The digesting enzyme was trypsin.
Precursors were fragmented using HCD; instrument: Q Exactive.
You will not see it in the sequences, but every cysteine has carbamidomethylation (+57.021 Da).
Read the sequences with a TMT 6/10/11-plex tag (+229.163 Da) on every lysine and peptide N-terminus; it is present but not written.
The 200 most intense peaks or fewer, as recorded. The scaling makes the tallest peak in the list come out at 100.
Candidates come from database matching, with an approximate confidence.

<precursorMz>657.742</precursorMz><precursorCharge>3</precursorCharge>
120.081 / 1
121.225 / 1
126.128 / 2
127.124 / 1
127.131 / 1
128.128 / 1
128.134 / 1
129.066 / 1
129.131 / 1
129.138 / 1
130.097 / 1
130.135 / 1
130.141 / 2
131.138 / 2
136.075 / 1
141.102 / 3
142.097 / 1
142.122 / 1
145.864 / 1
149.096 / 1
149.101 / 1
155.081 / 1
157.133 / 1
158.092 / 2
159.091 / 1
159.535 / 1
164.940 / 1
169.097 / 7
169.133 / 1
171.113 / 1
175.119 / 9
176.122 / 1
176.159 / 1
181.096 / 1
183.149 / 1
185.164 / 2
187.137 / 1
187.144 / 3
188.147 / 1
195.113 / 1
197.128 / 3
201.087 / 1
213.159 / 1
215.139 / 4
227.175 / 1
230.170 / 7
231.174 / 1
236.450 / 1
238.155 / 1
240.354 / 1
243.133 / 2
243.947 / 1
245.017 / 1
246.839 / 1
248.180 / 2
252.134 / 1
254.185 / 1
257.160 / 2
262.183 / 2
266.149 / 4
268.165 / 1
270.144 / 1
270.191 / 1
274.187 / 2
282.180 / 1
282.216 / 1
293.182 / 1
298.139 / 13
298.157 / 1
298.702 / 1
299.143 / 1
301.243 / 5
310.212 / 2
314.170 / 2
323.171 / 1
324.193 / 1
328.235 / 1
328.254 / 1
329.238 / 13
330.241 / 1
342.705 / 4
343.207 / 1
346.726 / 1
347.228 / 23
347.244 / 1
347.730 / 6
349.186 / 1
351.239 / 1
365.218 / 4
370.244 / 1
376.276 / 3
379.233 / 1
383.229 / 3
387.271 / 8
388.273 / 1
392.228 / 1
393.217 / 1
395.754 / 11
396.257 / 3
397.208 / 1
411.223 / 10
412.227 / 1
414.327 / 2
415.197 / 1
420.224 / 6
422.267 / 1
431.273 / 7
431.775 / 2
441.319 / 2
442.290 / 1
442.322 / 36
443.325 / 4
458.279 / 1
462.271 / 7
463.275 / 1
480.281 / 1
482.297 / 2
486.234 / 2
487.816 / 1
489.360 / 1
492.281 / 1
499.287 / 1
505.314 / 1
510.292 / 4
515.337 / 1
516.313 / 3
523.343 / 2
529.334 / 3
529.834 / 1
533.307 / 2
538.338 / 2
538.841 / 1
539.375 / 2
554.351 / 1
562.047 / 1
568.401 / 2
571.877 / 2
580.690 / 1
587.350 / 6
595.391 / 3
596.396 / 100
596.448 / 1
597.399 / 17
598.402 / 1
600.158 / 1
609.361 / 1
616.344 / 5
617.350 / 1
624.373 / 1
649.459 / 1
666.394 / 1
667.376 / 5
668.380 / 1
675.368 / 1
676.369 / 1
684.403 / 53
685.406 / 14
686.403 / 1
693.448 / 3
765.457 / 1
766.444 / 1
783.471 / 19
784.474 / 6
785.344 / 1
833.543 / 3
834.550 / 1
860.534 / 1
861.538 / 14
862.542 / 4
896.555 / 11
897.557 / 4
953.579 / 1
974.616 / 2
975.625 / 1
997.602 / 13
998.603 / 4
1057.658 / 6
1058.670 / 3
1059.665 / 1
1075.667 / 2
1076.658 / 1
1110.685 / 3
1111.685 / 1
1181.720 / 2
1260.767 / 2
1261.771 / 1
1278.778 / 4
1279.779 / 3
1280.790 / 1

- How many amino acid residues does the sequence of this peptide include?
  17 residues long.

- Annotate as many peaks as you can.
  {"175.119": "y1", "274.187": "y2", "387.271": "y3", "516.313": "y4", "587.350": "y5", "684.403": "y6", "342.705": "y6^2", "783.471": "y7", "896.555": "y8", "997.602": "y9", "1110.685": "y10", "1181.720": "y11", "1278.778": "y12", "765.457": "y15^2", "329.238": "b1", "442.322": "b2", "539.375": "b3", "596.396": "b4", "693.448": "b5", "861.538": "b7", "974.616": "b8", "1075.667": "b9", "158.092": "y1-17", "257.160": "y2-17", "370.244": "y3-17", "499.287": "y4-17", "666.394": "y6-18", "667.376": "y6-17", "766.444": "y7-17", "1260.767": "y12-18", "1057.658": "b9-18", "301.243": "a1", "414.327": "a2", "568.401": "a4", "833.543": "a7", "141.102": "PA-28 internal", "155.081": "PG internal", "169.097": "PA internal", "169.133": "VP-28 internal", "185.164": "LV-28 internal", "187.144": "LT-28 internal", "195.113": "PP internal", "197.128": "VP internal", "201.087": "AE internal", "213.159": "LV internal", "215.139": "LT internal", "243.133": "EL internal", "252.134": "PGP internal", "266.149": "PPA internal", "268.165": "IPG internal", "282.180": "PAL internal", "298.139": "PAE internal", "310.212": "LVP internal", "314.170": "AEL internal", "323.171": "GPPA internal", "349.186": "PGPP internal", "365.218": "IPGP internal", "379.233": "PPAL internal", "383.229": "PALT internal", "397.208": "VPAE internal", "411.223": "PAEL internal", "420.224": "PGPPA internal", "480.281": "PPALT internal", "510.292": "PAELV internal", "533.307": "PGPPAL internal", "230.170": "intact tag", "126.128": "tag reporter", "127.124": "tag reporter", "127.131": "tag reporter", "128.128": "tag reporter", "128.134": "tag reporter", "129.131": "tag reporter", "129.138": "tag reporter", "130.135": "tag reporter", "130.141": "tag reporter", "131.138": "tag reporter", "176.122": "y1 13C", "188.147": "LT-28 internal 13C", "231.174": "intact tag 13C", "299.143": "PAE internal 13C", "330.241": "b1 13C", "343.207": "y6^2 13C", "388.273": "y3 13C", "412.227": "PAEL internal 13C", "443.325": "b2 13C", "597.399": "b4 13C", "598.402": "b4 13C2", "668.380": "y6-17 13C", "685.406": "y6 13C", "686.403": "y6 13C2", "784.474": "y7 13C", "834.550": "a7 13C", "862.542": "b7 13C", "897.557": "y8 13C", "975.625": "b8 13C", "998.603": "y9 13C", "1058.670": "b9-18 13C", "1059.665": "b9-18 13C2", "1111.685": "y10 13C", "1261.771": "y12-18 13C", "1279.779": "y12 13C", "1280.790": "y12 13C2"}

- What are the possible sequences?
  1. VIPGPPALTLVPAELVR (very strong, 99%)